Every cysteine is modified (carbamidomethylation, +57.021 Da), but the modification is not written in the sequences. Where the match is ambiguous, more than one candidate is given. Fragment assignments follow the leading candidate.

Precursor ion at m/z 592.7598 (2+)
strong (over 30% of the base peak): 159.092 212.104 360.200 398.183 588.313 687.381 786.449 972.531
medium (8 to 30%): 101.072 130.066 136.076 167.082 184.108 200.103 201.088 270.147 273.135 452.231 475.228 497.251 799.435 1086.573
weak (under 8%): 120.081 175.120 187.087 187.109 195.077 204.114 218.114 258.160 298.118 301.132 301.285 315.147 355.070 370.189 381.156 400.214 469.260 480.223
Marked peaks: 218.114 -> y2, 200.103 -> y2-H2O, 201.088 -> y2-NH3, 101.072 -> a1, 136.076 -> immonium Y, 159.092 -> immonium W
First choice: QMEQTYWQA (0.40)
Observed mass: 1183.505 Da

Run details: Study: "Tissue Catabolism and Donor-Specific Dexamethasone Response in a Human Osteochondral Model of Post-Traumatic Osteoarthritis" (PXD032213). The sample is from Homo sapiens. Sample details: material: articular cartilage; clinical group: normal (Collins grade 0-1); treatment: no treatment; time: 21 days culture; medium: low-glucose phenol red-free DMEM. Protein cleavage by trypsin. Acquired on Q Exactive HF-X with HCD.